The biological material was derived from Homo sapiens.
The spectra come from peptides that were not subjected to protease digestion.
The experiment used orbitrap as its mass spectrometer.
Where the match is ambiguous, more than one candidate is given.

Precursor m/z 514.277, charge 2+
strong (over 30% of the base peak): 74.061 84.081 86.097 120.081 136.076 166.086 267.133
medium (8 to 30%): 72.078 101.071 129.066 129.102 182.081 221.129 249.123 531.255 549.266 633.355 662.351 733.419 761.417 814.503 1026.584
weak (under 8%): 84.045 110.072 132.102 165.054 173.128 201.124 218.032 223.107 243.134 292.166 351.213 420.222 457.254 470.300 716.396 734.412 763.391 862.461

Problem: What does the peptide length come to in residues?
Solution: Residue count: 9.

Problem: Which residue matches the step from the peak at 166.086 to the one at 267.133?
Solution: The step is 101.047; threonine (T) has residue mass 101.048 and matches it.

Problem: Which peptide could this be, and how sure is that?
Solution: GAYKELVTF, secure

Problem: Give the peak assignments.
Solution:
166.086,y1
120.081,immonium F
86.097,immonium L/I
267.133,y2
136.076,immonium Y
74.061,immonium T
84.081,immonium K-NH3
662.351,b6
761.417,b7
101.071,a2
549.266,b5
249.123,y2-H2O
531.255,b5-H2O
129.066,b2
733.419,a7
84.045,immonium E-H2O
292.166,internal YK
201.124,internal VT
173.128,internal VT-CO
420.222,b4
243.134,internal EL
862.461,b8

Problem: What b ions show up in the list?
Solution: b2, b4, b5, b6, b7 and b8.

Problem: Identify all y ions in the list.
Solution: y1 and y2.

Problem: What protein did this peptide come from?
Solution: Protein timeless homolog (TIMELESS, Q9UNS1), residues 761 to 769.

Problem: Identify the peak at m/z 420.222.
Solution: For m/z 420.222, the assignment is b4: the first 4 residues (GAYK), charge 1+.